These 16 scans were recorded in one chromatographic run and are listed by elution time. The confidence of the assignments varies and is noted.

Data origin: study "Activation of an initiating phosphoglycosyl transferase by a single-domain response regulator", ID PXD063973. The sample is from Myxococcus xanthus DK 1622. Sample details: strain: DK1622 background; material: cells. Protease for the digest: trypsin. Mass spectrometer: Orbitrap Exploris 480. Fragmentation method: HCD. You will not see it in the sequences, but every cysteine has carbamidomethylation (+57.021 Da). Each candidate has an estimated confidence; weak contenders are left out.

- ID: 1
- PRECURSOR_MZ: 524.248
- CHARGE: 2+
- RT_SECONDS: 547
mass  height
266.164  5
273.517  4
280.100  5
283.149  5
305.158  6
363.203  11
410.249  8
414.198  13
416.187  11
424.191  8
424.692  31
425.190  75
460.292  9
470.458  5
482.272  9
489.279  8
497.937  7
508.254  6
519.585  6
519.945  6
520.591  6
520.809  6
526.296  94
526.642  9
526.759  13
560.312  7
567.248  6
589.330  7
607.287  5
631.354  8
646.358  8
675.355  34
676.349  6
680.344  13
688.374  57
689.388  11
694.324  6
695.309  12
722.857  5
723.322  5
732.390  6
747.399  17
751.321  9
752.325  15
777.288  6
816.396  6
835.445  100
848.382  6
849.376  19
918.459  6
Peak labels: none made
Top hit: no confident match

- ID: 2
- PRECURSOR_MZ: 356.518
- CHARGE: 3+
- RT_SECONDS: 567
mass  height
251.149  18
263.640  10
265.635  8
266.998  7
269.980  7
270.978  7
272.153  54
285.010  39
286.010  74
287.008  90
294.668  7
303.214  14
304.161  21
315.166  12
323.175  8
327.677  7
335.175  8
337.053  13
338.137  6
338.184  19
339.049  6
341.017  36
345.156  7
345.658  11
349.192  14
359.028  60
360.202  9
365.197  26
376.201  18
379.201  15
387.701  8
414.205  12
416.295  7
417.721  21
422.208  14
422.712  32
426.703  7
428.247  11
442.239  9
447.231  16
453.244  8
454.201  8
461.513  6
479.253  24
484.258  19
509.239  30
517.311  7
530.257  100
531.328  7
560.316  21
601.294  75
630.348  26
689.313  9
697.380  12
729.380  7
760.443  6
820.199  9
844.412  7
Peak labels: none made
Top hit: no confident match

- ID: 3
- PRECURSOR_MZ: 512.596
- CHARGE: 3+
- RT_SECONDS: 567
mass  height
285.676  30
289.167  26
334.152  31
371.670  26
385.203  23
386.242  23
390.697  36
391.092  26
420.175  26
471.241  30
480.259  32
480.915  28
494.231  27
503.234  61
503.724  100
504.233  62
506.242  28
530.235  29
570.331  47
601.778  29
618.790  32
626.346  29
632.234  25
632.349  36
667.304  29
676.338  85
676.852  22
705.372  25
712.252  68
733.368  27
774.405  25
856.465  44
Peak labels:
530.24: y4+
667.30: y5+ +H
334.15: y5++
676.34: y11++
385.20: b4+
626.35: b6+ +LQ
Top hit: LAEALQSRHTSWH (40%)

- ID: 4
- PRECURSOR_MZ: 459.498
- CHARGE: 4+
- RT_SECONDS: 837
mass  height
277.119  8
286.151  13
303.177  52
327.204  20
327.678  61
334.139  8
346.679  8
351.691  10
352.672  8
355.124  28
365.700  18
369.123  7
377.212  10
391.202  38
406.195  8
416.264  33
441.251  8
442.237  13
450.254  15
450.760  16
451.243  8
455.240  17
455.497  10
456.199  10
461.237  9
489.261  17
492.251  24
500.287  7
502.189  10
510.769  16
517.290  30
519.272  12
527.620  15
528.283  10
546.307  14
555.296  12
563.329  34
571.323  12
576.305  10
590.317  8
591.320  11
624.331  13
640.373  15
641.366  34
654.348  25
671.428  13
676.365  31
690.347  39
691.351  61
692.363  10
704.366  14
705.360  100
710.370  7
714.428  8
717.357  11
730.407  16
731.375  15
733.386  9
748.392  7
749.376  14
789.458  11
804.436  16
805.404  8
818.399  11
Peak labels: none made
Top hit: none found
Part of the spectrum fits: LVNVTPM[+15.9949]K, charge 2, m/z 459.26; its peaks: b3+ 327.20, y3+ 391.20, y4+ 492.25, y5+ 591.32, y6+ 705.36

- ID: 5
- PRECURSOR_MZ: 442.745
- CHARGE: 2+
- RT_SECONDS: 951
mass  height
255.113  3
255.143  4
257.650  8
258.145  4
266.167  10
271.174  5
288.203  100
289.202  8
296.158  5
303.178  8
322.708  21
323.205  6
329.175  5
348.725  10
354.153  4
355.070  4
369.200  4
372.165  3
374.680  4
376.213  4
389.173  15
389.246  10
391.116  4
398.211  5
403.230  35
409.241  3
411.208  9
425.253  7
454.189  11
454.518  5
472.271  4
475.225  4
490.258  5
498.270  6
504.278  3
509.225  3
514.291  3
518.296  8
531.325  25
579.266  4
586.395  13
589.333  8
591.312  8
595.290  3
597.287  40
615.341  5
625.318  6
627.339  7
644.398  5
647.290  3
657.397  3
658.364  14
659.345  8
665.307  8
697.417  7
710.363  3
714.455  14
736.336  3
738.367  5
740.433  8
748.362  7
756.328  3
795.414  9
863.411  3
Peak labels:
288.20: y2+ +LR
403.23: y3+ +D
531.33: y4+ +K
266.17: y4++
322.71: y5++ +I
597.29: b5+
271.17: y2-NH3+
257.65: y4-NH3++
Top hit: [-17.0265]-QEIKDLR (85%)

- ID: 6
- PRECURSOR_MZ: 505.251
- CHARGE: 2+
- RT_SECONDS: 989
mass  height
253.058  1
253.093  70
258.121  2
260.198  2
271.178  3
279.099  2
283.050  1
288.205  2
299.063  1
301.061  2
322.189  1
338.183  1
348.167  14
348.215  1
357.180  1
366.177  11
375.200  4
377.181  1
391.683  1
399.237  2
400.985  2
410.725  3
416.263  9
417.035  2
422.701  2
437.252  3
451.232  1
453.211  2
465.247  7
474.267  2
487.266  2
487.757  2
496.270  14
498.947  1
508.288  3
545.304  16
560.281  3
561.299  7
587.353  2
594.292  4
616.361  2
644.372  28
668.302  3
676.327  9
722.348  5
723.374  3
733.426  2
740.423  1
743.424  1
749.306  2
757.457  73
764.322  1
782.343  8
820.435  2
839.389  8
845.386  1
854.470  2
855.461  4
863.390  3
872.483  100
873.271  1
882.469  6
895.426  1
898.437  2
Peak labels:
375.20: y3+ +AER
474.27: y4+ +V
561.30: y5+ +S
676.33: y6+ +D
839.39: y7+ +Y
Top hit: GLYDSVAER (40%) or GIYDSVAER (40%)
The sequence fits with Ile and with Leu.
Likely also present: HDLVEQLR, charge 2, m/z 505.27; its peaks: b2+ 253.09, y2+ 288.21, b3+ 366.18, y3+ 416.26, b4+ 465.25, y4+ 545.30, b5+ 594.29, y5+ 644.37, b6+ 722.35, y6+ 757.46, y7+ 872.48

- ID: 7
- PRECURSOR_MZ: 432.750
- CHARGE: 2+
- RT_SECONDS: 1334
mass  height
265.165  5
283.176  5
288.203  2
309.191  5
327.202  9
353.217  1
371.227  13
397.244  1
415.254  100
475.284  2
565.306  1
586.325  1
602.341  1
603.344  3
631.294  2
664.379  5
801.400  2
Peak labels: none made
Top hit: not identified

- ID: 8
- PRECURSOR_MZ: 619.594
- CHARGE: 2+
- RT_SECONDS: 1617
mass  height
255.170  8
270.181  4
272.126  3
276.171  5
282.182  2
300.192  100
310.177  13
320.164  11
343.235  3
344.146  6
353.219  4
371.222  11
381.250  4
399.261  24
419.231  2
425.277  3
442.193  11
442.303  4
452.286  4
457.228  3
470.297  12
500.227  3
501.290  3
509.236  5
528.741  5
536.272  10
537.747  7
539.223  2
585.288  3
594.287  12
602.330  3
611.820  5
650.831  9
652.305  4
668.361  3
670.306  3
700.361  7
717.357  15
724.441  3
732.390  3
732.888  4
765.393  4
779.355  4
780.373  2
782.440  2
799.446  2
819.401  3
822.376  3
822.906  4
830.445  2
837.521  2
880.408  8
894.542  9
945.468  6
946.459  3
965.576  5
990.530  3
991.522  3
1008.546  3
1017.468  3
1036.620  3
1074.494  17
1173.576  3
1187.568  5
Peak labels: none made
Top hit: none found
Part of the spectrum fits: KFPQTDIDEVILGHTNEPEYK, charge 4, m/z 619.06; its peaks: b2+ 276.17, y2+ 310.18, y4+ 536.27, b5+ 602.33, b6+ 717.36, y6+ 779.36, b7+ 830.45, y7+ 880.41, b8+ 945.47, y8+ 1017.47, b10+ 1173.58, y10+ 1187.57

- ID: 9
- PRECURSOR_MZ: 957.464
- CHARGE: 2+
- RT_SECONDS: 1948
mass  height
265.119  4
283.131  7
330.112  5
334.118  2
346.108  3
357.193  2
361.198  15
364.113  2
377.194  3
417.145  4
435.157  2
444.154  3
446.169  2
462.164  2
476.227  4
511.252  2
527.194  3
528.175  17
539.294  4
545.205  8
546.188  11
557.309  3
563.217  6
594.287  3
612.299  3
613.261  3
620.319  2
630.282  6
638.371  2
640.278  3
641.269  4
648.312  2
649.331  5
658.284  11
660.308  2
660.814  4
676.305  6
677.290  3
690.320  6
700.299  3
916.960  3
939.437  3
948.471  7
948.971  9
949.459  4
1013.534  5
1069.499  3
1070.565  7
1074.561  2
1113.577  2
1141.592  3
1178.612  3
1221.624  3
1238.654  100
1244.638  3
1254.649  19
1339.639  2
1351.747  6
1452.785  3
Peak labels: none made
Top hit: not identified
Part of the spectrum fits: QAM[+15.9949]DTIPAGPIIVDDWR, charge 2, m/z 957.48; its peaks: y2+ 361.20, b4+ 462.16, y3+ 476.23, b5+ 563.22, y5+ 690.32, y9+ 1070.57, y11+ 1238.65, y13+ 1452.79

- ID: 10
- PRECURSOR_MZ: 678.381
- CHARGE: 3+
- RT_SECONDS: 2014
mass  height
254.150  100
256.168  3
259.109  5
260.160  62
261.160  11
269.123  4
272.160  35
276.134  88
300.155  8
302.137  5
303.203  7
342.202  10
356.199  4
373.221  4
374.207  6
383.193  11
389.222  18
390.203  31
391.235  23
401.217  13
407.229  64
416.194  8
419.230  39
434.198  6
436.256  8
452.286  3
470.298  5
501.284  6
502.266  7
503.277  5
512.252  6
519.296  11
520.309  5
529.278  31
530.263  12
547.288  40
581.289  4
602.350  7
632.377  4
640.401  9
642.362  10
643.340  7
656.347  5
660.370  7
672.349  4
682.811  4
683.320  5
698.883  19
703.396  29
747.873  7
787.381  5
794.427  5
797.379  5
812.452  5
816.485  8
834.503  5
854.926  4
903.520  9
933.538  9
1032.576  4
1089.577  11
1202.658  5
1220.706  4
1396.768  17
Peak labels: none made
Top hit: unassigned

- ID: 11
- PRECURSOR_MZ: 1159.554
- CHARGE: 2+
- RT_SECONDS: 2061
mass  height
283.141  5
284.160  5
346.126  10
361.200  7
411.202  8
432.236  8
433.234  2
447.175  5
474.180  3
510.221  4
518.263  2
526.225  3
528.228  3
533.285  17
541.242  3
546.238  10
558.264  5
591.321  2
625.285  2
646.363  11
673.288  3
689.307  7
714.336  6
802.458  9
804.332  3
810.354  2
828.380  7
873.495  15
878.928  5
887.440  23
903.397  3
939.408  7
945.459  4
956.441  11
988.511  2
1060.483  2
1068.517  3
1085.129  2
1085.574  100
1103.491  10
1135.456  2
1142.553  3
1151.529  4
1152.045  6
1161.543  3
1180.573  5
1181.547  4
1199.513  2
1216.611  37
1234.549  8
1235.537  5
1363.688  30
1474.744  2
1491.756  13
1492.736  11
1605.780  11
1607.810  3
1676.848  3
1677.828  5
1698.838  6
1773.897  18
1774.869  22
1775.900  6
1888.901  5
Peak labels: none made
Top hit: not identified

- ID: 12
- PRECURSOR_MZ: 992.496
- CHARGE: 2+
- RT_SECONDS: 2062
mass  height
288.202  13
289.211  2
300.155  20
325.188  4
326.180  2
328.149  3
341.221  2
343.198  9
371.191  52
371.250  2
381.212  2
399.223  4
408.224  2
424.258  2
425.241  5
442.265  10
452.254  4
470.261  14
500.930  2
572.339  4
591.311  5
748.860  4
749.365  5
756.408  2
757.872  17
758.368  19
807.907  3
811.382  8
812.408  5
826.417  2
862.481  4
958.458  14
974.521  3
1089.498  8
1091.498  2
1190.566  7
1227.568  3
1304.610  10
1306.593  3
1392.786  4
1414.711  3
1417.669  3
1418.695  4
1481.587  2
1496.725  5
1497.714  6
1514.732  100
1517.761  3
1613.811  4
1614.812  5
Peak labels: none made
Top hit: no peptide assigned

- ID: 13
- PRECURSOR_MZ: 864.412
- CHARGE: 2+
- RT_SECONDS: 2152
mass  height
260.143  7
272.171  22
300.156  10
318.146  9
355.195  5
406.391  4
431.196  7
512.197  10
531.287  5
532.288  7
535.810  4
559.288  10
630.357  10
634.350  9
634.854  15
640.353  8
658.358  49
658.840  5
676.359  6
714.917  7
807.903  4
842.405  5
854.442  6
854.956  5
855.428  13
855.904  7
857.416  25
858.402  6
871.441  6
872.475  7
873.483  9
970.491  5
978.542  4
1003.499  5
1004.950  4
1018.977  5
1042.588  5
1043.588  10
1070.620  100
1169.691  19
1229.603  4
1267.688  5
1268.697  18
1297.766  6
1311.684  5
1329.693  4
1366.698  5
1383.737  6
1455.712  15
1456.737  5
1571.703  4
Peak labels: none made
Top hit: unknown

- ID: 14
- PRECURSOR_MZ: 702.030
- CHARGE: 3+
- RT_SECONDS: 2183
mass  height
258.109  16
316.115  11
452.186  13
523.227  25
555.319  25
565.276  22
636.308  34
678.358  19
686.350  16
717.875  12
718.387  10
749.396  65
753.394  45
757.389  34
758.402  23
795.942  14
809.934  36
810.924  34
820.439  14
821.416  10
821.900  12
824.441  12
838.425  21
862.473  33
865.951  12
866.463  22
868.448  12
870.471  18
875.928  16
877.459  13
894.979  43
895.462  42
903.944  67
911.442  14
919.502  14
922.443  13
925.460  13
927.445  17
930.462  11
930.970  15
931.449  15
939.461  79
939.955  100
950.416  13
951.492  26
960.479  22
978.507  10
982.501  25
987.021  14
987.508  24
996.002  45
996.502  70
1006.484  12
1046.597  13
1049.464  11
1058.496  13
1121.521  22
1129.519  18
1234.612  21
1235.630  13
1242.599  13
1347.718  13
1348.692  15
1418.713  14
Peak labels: none made
Top hit: no reliable match

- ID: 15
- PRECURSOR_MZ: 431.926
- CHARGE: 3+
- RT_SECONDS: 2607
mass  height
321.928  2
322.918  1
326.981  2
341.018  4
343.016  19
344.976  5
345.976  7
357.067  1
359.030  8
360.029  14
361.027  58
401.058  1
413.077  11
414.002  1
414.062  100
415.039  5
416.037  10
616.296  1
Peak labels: none made
Top hit: no peptide assigned

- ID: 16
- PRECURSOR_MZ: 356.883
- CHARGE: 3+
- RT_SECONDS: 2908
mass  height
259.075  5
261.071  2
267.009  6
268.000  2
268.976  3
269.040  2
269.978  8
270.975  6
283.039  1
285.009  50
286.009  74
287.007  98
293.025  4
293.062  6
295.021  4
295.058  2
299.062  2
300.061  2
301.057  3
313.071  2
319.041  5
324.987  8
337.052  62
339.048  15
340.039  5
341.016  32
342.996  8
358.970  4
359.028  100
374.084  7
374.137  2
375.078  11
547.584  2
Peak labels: none made
Top hit: no peptide assigned